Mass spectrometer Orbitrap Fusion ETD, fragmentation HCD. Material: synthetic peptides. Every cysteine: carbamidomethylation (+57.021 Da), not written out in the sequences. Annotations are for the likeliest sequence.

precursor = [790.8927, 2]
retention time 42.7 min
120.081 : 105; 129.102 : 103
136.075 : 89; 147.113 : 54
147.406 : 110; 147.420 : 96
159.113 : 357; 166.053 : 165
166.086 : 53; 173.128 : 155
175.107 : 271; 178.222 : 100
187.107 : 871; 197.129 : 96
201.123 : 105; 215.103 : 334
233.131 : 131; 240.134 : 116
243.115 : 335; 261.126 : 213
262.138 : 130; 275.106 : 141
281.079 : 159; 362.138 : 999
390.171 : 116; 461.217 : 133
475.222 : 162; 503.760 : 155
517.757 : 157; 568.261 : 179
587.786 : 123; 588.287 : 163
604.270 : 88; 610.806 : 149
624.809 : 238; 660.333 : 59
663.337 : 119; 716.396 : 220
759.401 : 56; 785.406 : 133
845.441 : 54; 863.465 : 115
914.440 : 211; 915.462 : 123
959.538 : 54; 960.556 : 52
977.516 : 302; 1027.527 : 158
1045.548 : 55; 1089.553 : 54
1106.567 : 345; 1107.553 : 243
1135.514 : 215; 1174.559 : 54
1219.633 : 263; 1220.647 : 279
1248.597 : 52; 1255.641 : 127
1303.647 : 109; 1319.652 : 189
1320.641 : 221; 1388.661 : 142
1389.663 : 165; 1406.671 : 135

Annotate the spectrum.
175.107: y2, 262.138: y3, 716.396: y7, 863.465: y8, 977.516: y9, 1106.567: y10, 1219.633: y11, 215.103: b2, 362.138: b3, 475.222: b4, 604.270: b5, 1135.514: b9, 568.261: b9++, 1248.597: b10, 624.809: b10++, 1319.652: b11, 660.333: b11++, 1406.671: b12, 845.441: y8-H2O, 1089.553: y10-NH3, 1255.641: b11-CH4SO, 1388.661: b12-H2O, 1389.663: b12-NH3, 187.107: a2, 233.131: int. M(ox)L-CO, 261.126: int. M(ox)L, 390.171: int. M(ox)LE, 120.081: imm F, 1107.553: y10 isotope, 1220.647: y11 isotope, 1320.641: b11 isotope

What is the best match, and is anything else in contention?
DVM(ox)LENFRNLASVG - 99%